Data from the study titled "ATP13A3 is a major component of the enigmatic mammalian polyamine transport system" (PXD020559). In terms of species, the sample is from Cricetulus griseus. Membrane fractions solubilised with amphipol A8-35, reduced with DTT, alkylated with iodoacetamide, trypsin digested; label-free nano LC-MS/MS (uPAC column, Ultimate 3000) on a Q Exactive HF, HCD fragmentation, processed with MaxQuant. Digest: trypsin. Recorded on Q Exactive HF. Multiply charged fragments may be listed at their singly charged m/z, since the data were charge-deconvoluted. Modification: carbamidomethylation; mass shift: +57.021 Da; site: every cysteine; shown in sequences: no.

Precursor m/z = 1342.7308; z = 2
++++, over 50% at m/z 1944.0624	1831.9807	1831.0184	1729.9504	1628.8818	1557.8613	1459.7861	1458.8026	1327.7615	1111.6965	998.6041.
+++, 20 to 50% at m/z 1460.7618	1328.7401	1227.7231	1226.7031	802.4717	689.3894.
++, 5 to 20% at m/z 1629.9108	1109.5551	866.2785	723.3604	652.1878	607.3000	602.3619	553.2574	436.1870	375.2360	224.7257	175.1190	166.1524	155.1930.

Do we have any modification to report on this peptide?
No modifications to list.

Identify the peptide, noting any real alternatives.
AVEGPSTVLTTAVMTDLPVISNILSR
Posterior probability: 99%
Lower-ranked matches: nothing close

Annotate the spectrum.
175.1190 = y1; 375.2360 = y3; 602.3619 = y5; 689.3894 = y6; 723.3604 = b8-H2O; 802.4717 = y7; 998.6041 = y9; 1111.6965 = y10; 1226.7031 = y11; 1327.7615 = y12; 1458.8026 = y13; 1557.8613 = y14; 1628.8818 = y15; 1729.9504 = y16; 1831.0184 = y17; 1944.0624 = y18

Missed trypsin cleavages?
There are none.

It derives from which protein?
Protein MON2 homolog (Mon2, A0A8C2M3H0), residues 724 to 749; the same sequence is also encoded elsewhere (other genes: 1).

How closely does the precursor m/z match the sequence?
Expected m/z 1342.7306; deviation +0.2 ppm.